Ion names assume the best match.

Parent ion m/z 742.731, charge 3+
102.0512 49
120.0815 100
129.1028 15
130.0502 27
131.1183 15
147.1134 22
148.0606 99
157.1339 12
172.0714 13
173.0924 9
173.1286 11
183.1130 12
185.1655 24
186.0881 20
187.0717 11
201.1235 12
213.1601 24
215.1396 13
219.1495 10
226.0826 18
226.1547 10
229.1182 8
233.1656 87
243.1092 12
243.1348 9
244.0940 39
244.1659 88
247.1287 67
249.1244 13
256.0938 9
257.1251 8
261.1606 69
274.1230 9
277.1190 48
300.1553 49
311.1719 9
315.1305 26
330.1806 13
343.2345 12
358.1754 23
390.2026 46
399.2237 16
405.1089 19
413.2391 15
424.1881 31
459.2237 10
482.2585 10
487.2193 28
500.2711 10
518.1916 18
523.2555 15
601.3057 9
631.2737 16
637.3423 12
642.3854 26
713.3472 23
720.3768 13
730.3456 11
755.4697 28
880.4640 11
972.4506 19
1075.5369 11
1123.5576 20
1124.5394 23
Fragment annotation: {"129.1028": "y1-H2O", "147.1134": "y1", "226.1547": "y2-H2O", "244.1659": "y2", "274.1230": "b2", "343.2345": "y3", "518.1916": "b4", "631.2737": "b5", "642.3854": "y6", "730.3456": "b6", "755.4697": "y7", "972.4506": "b9"}
Peptide call: LC(+57.02)EDLVGNAIDASIIGEIVPK (99%)
Modifications: carbamidomethylation on C2; Formula: C97H164N24O33S; Bonds covered: 10 of 20; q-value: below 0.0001; Source protein: Selenide, water dikinase (selD, A0A0B7GWY0); Protein positions: 306-326

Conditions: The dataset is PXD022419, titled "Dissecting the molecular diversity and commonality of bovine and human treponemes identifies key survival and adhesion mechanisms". Sample conditions: material: cell pellet. Cleaved with trypsin. The spectra were recorded on Q Exactive.